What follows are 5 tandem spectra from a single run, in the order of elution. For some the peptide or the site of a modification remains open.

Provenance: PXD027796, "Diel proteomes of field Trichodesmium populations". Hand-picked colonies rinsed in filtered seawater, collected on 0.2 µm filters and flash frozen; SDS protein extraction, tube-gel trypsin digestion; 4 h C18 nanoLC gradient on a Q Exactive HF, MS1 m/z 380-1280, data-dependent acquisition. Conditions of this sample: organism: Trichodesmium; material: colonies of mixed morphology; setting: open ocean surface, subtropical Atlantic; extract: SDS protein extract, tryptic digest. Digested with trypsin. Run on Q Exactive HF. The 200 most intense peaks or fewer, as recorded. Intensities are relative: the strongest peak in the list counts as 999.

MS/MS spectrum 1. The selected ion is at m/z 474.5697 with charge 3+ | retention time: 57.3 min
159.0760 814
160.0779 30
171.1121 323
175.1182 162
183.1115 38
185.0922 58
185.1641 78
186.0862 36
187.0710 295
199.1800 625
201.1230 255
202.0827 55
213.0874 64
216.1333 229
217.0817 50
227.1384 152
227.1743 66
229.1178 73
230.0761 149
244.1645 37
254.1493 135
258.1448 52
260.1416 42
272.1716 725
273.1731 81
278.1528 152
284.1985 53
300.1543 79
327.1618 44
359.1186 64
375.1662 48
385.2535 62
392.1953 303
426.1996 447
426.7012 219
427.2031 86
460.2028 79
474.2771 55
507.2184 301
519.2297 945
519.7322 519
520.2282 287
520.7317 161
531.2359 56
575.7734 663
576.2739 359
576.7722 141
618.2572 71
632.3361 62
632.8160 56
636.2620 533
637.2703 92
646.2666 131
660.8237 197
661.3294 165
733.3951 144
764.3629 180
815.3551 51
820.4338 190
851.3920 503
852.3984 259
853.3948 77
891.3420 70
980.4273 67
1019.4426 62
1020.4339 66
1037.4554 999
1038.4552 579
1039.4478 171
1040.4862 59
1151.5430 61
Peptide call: TGLIGESKEDNMK
Confidence: very strong, 99%
Close rivals: none
Cleavages seen: 11 of 12
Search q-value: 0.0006
Identified fragments:
b2 159.0760
b2 isotope 160.0779
int GL 171.1121
int GE 187.0710
int LI-CO 199.1800
int DN-CO 202.0827
int SK 216.1333
int ES 217.0817
int LI 227.1743
int DN 230.0761
a3 244.1645
b3-H2O 254.1493
int KE 258.1448
y2-H2O 260.1416
y2 278.1528
int GLI 284.1985
int IGE 300.1543
int EDN 359.1186
y3-NH3 375.1662
y3 392.1953
y7++ 426.1996
y7++ isotope 426.7012
y7++ 2nd isotope 427.2031
int SKED 460.2028
y4 507.2184
y9++ 519.2297
y9++ isotope 519.7322
y10++ 575.7734
y10++ isotope 576.2739
y10++ 2nd isotope 576.7722
y5-H2O 618.2572
y5 636.2620
y5 isotope 637.2703
y12++ 660.8237
y12++ isotope 661.3294
y6 764.3629
y7 851.3920
y7 isotope 852.3984
y7 2nd isotope 853.3948
y8 980.4273
y9-H2O 1019.4426
y9-NH3 1020.4339
y9 1037.4554
y9 isotope 1038.4552

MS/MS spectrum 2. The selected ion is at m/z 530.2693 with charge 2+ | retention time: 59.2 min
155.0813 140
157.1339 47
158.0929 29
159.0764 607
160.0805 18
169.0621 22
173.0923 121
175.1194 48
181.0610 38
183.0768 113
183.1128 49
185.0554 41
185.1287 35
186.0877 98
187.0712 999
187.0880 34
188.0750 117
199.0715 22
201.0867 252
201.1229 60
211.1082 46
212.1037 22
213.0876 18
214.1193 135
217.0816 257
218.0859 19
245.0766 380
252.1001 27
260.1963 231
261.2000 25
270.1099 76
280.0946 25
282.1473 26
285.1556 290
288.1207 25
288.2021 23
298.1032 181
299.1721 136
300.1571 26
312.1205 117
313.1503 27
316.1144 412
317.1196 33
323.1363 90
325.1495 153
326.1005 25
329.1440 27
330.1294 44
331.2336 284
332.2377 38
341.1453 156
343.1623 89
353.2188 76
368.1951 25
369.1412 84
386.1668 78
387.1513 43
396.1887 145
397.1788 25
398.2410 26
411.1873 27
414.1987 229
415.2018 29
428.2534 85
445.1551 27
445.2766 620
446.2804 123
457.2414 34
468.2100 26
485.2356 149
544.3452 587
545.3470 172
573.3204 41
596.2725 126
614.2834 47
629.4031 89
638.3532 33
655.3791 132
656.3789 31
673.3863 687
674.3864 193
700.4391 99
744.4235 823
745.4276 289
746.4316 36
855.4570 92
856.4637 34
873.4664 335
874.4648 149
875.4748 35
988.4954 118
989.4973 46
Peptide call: no confident match

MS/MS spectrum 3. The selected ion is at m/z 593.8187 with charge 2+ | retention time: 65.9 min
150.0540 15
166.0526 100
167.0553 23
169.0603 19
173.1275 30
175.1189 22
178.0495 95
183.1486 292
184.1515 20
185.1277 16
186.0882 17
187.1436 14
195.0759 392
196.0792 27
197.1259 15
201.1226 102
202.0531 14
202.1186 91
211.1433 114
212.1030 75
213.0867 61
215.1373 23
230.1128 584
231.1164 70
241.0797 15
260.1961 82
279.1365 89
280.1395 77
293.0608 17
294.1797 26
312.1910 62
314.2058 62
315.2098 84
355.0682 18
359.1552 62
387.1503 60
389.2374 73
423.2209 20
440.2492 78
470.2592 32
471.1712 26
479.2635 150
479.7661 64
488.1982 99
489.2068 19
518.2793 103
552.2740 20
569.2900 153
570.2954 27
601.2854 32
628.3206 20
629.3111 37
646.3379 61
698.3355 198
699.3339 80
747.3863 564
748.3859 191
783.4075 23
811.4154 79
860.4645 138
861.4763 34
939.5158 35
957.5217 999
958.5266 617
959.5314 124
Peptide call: TQPITQEELK
Confidence: very strong, 99%
Close rivals: none
Cleavages seen: 7 of 9
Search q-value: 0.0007
Identified fragments:
int PI-CO 183.1486
int PI-CO isotope 184.1515
int IT-CO 187.1436
int IT-H2O 197.1259
a2 202.1186
int PI 211.1433
b2-H2O 212.1030
b2-NH3 213.0867
int IT 215.1373
b2 230.1128
b2 isotope 231.1164
y2 260.1961
int PIT-H2O 294.1797
int PIT 312.1910
int TQE 359.1552
int QEE 387.1503
y3 389.2374
b4-NH3 423.2209
b4 440.2492
y8-H2O++ 470.2592
y8++ 479.2635
y8++ isotope 479.7661
int TQEE 488.1982
y4 518.2793
int PITQE 569.2900
int PITQE isotope 570.2954
y5-NH3 629.3111
y5 646.3379
int PITQEE 698.3355
int PITQEE isotope 699.3339
y6 747.3863
y6 isotope 748.3859
y7 860.4645
y8-H2O 939.5158
y8 957.5217
y8 isotope 958.5266
y8 2nd isotope 959.5314

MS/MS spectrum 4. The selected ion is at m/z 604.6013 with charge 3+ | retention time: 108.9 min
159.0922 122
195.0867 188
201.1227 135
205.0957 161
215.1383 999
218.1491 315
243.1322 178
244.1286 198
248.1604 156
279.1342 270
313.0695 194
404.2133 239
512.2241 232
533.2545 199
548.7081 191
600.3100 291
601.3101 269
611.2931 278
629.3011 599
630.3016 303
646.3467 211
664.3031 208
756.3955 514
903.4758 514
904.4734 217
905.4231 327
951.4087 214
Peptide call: HGFTSVMM(ox)DGSLEADAK
Confidence: moderate, 65%
Close rivals: HGFTSVM(ox)MDGSLEADAK - very weak, 20%
The doubt is over which residue is modified.
Identified fragments, assuming the first:
b2 195.0867
y2-NH3 201.1227
y2 218.1491
y4 404.2133
b5-H2O 512.2241
y5 533.2545
a6 601.3101
b6-H2O 611.2931
b6 629.3011
b6 isotope 630.3016
y9 905.4231

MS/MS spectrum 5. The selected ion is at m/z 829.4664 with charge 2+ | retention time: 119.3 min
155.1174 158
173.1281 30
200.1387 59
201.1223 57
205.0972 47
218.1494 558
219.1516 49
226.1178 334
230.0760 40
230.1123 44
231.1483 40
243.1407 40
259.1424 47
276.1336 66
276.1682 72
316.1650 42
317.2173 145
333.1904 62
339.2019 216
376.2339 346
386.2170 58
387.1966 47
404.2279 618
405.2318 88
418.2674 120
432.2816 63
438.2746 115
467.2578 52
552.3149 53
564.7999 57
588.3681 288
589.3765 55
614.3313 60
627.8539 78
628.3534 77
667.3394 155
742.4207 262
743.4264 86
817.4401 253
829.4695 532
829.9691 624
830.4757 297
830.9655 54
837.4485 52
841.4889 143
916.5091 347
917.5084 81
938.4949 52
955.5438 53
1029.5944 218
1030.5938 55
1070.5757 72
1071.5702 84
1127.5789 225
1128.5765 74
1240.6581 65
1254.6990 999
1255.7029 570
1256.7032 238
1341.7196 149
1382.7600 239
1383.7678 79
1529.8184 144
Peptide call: KFGAPQIVNDGITVAK
Confidence: very strong, 99%
Close rivals: none
Cleavages seen: 13 of 15
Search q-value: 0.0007
Identified fragments:
y2-H2O 200.1387
y2-NH3 201.1223
int FG 205.0972
y2 218.1494
y2 isotope 219.1516
int PQ 226.1178
int ND 230.0760
b2-NH3 259.1424
int FGA 276.1336
b2 276.1682
b3-NH3 316.1650
y3 317.2173
b3 333.1904
int PQI 339.2019
a4 376.2339
b4-H2O 386.2170
b4-NH3 387.1966
b4 404.2279
b4 isotope 405.2318
y4 418.2674
int PQIVN 552.3149
y6 588.3681
y6 isotope 589.3765
y12++ 627.8539
y12++ isotope 628.3534
int PQIVND 667.3394
b7 742.4207
b7 isotope 743.4264
y8 817.4401
precursor++ 829.4695
precursor++ isotope 829.9691
precursor++ 2nd isotope 830.4757
b8 841.4889
y9 916.5091
y9 isotope 917.5084
b9-NH3 938.4949
b9 955.5438
y10 1029.5944
y10 isotope 1030.5938
b11 1127.5789
b11 isotope 1128.5765
b12 1240.6581
y12 1254.6990
y12 isotope 1255.7029
y12 2nd isotope 1256.7032
b13 1341.7196
y14 1382.7600
y14 isotope 1383.7678
y15 1529.8184